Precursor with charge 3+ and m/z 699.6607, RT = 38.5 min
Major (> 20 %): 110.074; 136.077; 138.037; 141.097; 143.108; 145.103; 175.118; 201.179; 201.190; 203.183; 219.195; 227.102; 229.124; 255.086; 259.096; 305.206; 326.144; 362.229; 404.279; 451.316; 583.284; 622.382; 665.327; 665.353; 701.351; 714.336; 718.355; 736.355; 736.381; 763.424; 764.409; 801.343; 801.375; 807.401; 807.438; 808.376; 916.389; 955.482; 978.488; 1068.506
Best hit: (itraq8)-GTSDAAFNLDSMFSSSR
Certainty: 99%
Modifications: an iTRAQ 8-plex tag on the N-terminus
Chemical formula: C81[13C]7H137N24[15N]O32S
Theoretical neutral mass: 2095.9787 Da
Precursor mass error: -8.8 ppm
Bond coverage: 10 of 16
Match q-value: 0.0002
Measured neutral mass: 2095.960 Da
Residues the ladder does not order: T2-D4, F7-N8, F13-S16
Peak assignments: y1 at 175.118, b1 at 362.229, y5 at 583.284, b4 at 665.353, y6 at 714.336, b5-H2O at 718.355, b5 at 736.381, y7 at 801.343, b6 at 807.401, y8 at 916.389, b8 at 1068.506

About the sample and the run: The specimen is from Arachis hypogaea. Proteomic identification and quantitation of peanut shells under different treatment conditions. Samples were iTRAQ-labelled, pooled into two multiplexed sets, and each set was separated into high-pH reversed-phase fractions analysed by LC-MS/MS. The sample was digested using trypsin. Acquisition instrument: TripleTOF 5600.